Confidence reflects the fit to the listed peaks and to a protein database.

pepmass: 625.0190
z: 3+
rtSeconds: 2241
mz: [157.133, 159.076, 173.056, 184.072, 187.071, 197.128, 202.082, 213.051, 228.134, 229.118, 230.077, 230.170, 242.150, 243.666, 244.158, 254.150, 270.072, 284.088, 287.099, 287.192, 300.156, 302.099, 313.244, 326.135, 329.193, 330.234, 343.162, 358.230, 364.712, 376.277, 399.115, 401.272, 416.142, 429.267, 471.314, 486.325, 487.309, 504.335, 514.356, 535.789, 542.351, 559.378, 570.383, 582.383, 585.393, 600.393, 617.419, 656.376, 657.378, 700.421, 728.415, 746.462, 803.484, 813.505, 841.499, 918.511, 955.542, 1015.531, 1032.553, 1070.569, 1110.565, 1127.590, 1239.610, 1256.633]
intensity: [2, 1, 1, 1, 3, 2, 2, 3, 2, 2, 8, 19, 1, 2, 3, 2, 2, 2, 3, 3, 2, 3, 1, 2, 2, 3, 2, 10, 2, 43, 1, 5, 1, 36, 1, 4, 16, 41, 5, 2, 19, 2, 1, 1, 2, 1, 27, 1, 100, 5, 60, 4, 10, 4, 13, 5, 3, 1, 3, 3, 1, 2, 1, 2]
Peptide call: [+229.1629]-GAAIDALNDGELQK[+229.1629] (confidence 0.99)
PTMs: a TMT 6/10/11-plex tag on the N-terminus and a TMT 6/10/11-plex tag on K14 | Formula: C75[13C]8H139N19[15N]2O27 | Calculated mass: 1872.0358 Da | Precursor error: -0.4 ppm | Share of listed intensity explained: 93% | Cleavages seen: 13 of 13 | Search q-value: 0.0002 | Residues whose order the peaks leave open: none
Peak labels: 657.378 b5, 728.415 b6, 376.277 y1, 504.335 y2, 429.267 b3, 617.419 y3, 230.170 tag ion, 542.351 b4, 487.309 y2-NH3, 841.499 b7, 358.230 b2, 803.484 y5, 230.077 int ND, 700.421 a6, 401.272 a3, 918.511 y6, 514.356 a4, 486.325 y2-H2O, 746.462 y4, 813.505 a7, 1032.553 y7, 955.542 b8, 330.234 a2, 287.099 int NDG, 244.158 y2-NH3^2+, 302.099 int DGE, 287.192 b1, 1070.569 b9, 187.071 int DA, 229.118 int ID, 228.134 int LN, 300.156 int AID, 343.162 int LND, 1256.633 b11, 284.088 int DGE-H2O, 1127.590 b10, 202.082 int ND-CO, 416.142 int NDGE, 159.076 int DA-CO, 1015.531 y7-NH3, 242.150 int LQ, 600.393 y3-NH3, 1110.565 b10-NH3, 173.056 int DG, 1239.610 b11-NH3

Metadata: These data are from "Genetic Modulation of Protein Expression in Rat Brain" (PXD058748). In terms of species, the sample is from Rattus norvegicus. Experimental condition: material: whole brain. The digesting enzyme was trypsin. Peptides were fragmented with HCD and the spectra were recorded on Orbitrap Fusion.